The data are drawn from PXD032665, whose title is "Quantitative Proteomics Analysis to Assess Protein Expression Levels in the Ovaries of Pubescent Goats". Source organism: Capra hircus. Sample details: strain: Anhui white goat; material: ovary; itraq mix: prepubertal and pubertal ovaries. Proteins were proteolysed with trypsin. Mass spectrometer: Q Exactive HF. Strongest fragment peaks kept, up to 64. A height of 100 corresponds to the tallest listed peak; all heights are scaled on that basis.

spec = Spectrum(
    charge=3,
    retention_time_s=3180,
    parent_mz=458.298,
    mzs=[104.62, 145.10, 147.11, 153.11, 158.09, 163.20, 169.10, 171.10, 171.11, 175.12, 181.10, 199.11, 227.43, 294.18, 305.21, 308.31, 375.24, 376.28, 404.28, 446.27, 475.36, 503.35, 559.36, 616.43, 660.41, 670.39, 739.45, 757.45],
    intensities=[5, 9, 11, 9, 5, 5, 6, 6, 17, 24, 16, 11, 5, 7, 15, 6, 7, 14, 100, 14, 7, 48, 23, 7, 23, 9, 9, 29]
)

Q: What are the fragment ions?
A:
404.28: b1
503.35: b2
757.45: y7
175.12: y1
559.36: y5
660.41: y6
171.11: PT-CO internal
181.10: PT-H2O internal
305.21: whole tag
446.27: y4
376.28: a1
199.11: PT internal
739.45: y7-H2O
475.36: a2
375.24: y3
616.43: b3
158.09: y1-NH3

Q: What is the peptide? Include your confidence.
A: (+304.21)-VVLPTLASLR
Probability: 99%

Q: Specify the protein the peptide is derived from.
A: 1-phosphatidylinositol 4,5-bisphosphate phosphodiesterase (PLCB3, A0A452FAC8), residues 786 to 795; the same sequence is also encoded elsewhere (other genes: 4).

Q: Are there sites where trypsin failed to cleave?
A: No, none.

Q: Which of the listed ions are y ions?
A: y1, y3, y4, y5, y6 and y7.